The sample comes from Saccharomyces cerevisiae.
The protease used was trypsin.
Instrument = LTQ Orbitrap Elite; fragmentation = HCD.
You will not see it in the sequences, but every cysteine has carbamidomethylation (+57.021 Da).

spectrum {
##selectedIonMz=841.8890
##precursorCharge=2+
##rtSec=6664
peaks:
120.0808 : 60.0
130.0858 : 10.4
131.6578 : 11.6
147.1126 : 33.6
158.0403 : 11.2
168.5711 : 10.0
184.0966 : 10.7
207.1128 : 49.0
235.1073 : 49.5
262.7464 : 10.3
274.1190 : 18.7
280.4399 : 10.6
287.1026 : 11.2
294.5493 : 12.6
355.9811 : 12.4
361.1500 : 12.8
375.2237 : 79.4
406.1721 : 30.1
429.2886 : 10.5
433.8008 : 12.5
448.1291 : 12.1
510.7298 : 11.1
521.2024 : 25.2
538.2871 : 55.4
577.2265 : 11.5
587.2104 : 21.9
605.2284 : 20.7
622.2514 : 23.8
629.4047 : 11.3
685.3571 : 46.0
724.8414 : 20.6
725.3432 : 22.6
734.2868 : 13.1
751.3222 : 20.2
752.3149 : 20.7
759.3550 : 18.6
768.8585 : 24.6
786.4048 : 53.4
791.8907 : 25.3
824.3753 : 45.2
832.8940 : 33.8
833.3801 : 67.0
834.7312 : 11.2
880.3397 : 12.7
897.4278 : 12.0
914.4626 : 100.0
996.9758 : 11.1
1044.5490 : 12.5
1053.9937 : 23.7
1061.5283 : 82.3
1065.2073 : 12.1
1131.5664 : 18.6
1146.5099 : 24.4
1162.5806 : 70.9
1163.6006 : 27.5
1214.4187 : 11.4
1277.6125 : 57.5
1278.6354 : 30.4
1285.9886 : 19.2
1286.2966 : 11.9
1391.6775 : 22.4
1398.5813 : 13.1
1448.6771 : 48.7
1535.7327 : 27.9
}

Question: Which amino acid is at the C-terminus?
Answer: K (lysine).

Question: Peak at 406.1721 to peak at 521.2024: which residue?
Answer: The gap amounts to 115.0303; the matching residue is aspartate (D) at residue mass 115.0269.

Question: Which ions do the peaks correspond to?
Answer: 147.1126 [y1] | 375.2237 [y2] | 538.2871 [y3] | 685.3571 [y4] | 786.4048 [y5] | 914.4626 [y6] | 1061.5283 [y7] | 1162.5806 [y8] | 1277.6125 [y9] | 1448.6771 [y11] | 724.8414 [y11²⁺] | 235.1073 [b2] | 406.1721 [b4] | 521.2024 [b5] | 622.2514 [b6] | 130.0858 [y1-NH3] | 897.4278 [y6-NH3] | 759.3550 [y12-H2O²⁺] | 274.1190 [b3-H2O] | 605.2284 [b6-NH3] | 880.3397 [b8-NH3] | 207.1128 [a2] | 832.8940 [p-H2O²⁺] | 833.3801 [p-NH3²⁺] | 120.0808 [immonium F] | 725.3432 [y11²⁺ iso1]

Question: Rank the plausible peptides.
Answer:
1) FSGNDTFQTFYK(succ)K | 0.98